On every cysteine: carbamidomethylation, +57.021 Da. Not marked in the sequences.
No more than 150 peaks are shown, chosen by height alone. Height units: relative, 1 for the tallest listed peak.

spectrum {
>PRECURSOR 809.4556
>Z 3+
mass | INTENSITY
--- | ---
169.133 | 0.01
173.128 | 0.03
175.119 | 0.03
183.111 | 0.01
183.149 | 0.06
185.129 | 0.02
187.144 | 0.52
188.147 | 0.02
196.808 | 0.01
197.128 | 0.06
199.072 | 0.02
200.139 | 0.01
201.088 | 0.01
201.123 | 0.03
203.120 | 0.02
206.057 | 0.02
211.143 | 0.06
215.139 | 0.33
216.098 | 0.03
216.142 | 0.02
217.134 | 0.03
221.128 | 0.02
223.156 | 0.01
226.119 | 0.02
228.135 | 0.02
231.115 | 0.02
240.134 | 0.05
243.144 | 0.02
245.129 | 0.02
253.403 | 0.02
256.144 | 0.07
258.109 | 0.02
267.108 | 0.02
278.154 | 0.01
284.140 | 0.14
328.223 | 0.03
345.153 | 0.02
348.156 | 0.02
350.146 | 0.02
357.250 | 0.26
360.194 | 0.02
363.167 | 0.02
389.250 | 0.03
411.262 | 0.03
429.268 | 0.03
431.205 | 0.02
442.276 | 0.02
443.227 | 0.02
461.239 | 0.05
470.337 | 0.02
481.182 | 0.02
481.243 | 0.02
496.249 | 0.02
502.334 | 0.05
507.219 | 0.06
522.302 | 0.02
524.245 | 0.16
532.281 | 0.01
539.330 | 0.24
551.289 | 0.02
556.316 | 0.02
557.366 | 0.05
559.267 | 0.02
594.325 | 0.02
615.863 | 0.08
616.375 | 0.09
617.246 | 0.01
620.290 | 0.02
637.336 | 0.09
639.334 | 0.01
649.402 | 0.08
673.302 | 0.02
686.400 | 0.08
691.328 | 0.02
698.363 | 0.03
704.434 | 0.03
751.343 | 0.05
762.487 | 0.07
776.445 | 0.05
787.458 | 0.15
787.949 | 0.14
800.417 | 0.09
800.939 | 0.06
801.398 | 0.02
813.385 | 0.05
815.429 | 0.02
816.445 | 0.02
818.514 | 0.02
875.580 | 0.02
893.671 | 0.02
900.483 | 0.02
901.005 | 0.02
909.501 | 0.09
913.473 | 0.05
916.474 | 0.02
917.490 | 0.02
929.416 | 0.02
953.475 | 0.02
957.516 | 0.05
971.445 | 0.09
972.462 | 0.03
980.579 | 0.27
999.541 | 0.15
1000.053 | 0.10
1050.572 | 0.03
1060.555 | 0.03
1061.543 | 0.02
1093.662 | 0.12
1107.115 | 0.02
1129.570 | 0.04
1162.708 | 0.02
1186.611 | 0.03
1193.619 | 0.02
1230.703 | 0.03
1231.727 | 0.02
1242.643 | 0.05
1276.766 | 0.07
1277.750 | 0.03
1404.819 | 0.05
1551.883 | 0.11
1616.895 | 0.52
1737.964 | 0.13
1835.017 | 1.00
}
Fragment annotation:
  1835.017 y15
  187.144 a2
  215.139 b2
  999.541 y16++
  284.140 internal PW
  1737.964 y14
  1551.883 y13
  909.501 y15-NH3++
  649.402 y5
  256.144 internal PW-CO
  1276.766 y11
  762.487 y6
  197.128 b2-H2O
  776.445 y13++
  502.334 y4
  1404.819 y12
  411.262 b4-H2O
  389.250 y3
  429.268 b4
  201.123 internal SI
  173.128 internal SI-CO
  328.223 b3
  875.580 y7
  188.147 a2 M+1
  1162.708 y10
  431.205 internal PWF
  559.267 internal PWFQ
  243.144 internal NK
  216.142 b2 M+1
  228.135 internal LN
  183.111 internal SI-H2O
  200.139 internal LN-CO
Candidates: {"TIITYPWFQNSSIILFLNKK": 0.99}
Calculated mass: 2425.3410 Da; Mass error: +1.7 ppm; Matched intensity: 43%; Cleavages seen: 14 of 19; Organism: Nematostella vectensis; Observed mass: 2425.345 Da

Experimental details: Species: Nematostella vectensis. The protease used was trypsin. Instrument = Q Exactive. The software merged each recognised isotope cluster into one peak at charge 1.